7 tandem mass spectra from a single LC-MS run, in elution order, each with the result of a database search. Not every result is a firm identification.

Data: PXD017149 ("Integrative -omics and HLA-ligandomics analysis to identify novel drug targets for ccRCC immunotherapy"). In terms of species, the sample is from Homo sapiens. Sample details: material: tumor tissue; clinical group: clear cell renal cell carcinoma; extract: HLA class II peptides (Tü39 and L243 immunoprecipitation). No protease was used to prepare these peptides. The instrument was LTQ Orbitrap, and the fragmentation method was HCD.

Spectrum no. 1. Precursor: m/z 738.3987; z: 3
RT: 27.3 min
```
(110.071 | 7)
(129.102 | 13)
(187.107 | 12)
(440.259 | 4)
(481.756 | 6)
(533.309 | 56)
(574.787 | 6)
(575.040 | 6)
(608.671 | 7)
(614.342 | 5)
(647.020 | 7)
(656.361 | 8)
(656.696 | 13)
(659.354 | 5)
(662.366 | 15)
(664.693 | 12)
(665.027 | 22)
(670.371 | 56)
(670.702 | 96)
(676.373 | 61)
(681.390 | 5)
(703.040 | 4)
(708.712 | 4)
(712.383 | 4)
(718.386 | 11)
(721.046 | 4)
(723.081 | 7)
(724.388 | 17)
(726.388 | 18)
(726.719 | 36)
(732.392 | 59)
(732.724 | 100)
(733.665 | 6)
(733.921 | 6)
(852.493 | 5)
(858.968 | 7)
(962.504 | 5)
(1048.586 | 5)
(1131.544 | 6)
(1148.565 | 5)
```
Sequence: ADHRFLRHDGRLVARPEPA, 60%
Interpreted peaks: y2 = 187.107, y8 = 852.493, y10++ = 533.309, y12++ = 659.354, y17+++ = 676.373, b9 = 1148.565, b9++ = 574.787, y10-NH3 = 1048.586, y15-NH3++ = 858.968, b9-NH3 = 1131.544, parent-H2O+++ = 732.392, parent-NH3+++ = 732.724, imm(H) = 110.071

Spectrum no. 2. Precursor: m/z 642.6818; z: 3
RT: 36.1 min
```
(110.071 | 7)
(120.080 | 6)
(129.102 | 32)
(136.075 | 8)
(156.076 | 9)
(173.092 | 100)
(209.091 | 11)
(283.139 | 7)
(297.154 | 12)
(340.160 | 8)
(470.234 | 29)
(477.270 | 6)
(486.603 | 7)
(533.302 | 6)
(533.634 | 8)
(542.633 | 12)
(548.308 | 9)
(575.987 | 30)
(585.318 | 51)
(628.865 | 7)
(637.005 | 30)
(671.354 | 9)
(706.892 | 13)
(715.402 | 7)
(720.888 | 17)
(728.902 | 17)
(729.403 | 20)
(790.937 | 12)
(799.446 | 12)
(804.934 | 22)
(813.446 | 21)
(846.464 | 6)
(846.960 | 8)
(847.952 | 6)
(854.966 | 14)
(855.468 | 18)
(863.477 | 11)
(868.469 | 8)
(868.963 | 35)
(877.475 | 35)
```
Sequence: RTPDTIRRFQSVPAQPG, 90%
Interpreted peaks: y2 = 173.092, y13++ = 728.902, b4 = 470.234, b12++ = 729.403, b14++ = 813.446, b15++ = 877.475, y3-H2O = 283.139, b11-NH3++ = 671.354, b12-NH3++ = 720.888, b14-NH3++ = 804.934, b15-H2O++ = 868.469, b15-NH3++ = 868.963, parent-NH3+++ = 637.005, internal PAQ = 297.154, imm(F) = 120.080

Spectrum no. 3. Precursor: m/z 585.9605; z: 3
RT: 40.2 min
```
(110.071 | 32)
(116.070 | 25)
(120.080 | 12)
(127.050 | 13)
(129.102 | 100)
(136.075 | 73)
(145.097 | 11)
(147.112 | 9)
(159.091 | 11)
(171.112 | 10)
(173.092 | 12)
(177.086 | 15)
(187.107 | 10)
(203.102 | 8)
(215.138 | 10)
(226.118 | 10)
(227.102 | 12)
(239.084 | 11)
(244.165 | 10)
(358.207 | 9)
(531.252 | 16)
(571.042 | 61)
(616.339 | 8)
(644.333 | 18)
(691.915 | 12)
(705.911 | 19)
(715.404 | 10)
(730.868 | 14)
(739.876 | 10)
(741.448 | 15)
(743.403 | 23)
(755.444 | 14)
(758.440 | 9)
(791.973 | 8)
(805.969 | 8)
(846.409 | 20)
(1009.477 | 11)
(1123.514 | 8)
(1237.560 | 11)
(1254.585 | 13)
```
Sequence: GDTTRLVCYNNKITAS, 99%
Interpreted peaks: y2 = 177.086, b5 = 531.252, b6 = 644.333, b7 = 743.403, b8 = 846.409, b9 = 1009.477, b10 = 1123.514, b11 = 1237.560, b13++ = 739.876, b13-H2O++ = 730.868, a6 = 616.339, a7 = 715.404, imm(Y) = 136.075

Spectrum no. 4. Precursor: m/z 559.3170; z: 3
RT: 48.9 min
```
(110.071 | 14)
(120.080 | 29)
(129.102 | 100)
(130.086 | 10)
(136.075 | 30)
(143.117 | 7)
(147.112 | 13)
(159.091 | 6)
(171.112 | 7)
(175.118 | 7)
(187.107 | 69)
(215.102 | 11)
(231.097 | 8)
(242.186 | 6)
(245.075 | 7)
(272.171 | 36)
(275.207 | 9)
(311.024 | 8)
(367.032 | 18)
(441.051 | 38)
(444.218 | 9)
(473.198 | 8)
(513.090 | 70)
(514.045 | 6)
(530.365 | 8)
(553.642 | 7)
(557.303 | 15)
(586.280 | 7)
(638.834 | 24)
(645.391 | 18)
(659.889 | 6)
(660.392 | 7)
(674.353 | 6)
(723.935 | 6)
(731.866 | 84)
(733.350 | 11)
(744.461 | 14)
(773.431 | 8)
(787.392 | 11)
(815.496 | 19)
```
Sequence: NDKDLFKAVDAALKK, 99%
Interpreted peaks: y1 = 147.112, y2 = 275.207, y5 = 530.365, y6 = 645.391, y7 = 744.461, y8 = 815.496, y12++ = 659.889, y13++ = 723.935, b4 = 473.198, b5 = 586.280, b6 = 733.350, y1-H2O = 129.102, y1-NH3 = 130.086, parent-NH3+++ = 553.642, imm(F) = 120.080, y12++ M+1 = 660.392

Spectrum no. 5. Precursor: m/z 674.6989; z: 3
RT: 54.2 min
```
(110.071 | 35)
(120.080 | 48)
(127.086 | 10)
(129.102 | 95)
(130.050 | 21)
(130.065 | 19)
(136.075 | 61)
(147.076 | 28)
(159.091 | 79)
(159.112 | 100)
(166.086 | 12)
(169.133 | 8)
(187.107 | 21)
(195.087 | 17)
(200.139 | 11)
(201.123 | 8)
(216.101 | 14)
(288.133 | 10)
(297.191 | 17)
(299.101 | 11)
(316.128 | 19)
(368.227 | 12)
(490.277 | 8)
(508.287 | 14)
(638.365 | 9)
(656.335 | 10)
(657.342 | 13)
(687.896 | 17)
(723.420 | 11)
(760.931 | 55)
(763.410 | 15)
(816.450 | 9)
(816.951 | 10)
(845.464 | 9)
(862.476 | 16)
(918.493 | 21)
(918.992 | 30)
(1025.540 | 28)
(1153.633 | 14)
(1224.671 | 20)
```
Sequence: SVWEPAKAKYVFRDVVQ, 99%
Interpreted peaks: y1 = 147.076, y6 = 763.410, y7 = 862.476, y8 = 1025.540, y9 = 1153.633, y10 = 1224.671, y13++ = 760.931, y15++ = 918.493, b2 = 187.107, y1-NH3 = 130.050, y14-H2O++ = 816.450, a2 = 159.112, internal AK = 200.139, internal WE-CO = 288.133, internal PAK = 297.191, internal WE = 316.128, internal PAKA = 368.227, imm(F) = 120.080, imm(Y) = 136.075, imm(W) = 159.091, y14-H2O++ M+1 = 816.951, y15++ M+1 = 918.992

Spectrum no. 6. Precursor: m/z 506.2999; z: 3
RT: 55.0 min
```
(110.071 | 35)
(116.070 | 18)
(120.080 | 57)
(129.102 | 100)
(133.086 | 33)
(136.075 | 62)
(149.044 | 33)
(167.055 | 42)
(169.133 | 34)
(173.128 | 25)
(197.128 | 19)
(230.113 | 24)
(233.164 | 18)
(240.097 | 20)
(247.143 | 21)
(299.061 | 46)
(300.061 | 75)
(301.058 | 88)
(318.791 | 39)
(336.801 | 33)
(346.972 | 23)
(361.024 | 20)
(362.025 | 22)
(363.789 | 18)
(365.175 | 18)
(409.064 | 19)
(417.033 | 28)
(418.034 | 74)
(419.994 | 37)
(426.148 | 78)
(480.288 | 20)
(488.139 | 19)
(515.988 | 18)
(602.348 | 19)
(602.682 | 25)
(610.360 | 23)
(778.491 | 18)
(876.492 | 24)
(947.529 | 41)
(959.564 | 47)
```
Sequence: VTQLKAGSFLRIPS, 60%
Interpreted peaks: y8 = 876.492, y9 = 947.529, a2 = 173.128, imm(F) = 120.080

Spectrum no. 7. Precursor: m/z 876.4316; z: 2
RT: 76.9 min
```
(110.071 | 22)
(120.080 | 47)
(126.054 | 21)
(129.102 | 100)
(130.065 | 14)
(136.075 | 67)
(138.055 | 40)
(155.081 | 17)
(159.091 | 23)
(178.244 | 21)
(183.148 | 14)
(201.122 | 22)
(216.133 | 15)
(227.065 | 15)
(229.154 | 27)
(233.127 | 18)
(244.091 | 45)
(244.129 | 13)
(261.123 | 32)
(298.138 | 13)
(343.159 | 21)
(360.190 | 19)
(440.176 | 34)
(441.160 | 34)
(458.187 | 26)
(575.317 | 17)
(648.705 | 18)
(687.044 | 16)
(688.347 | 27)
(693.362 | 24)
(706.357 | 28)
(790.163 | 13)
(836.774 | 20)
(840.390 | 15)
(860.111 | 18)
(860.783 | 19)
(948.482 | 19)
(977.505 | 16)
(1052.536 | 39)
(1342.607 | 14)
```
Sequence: QDVDIEPYVSKMLGTG, 90%
Interpreted peaks: y7 = 693.362, y10 = 1052.536, b2 = 244.091, b3 = 343.159, b4 = 458.187, b2-NH3 = 227.065, b4-H2O = 440.176, b4-NH3 = 441.160, internal PYV = 360.190, internal PYVSK = 575.317, internal PYVSKM = 706.357, imm(Y) = 136.075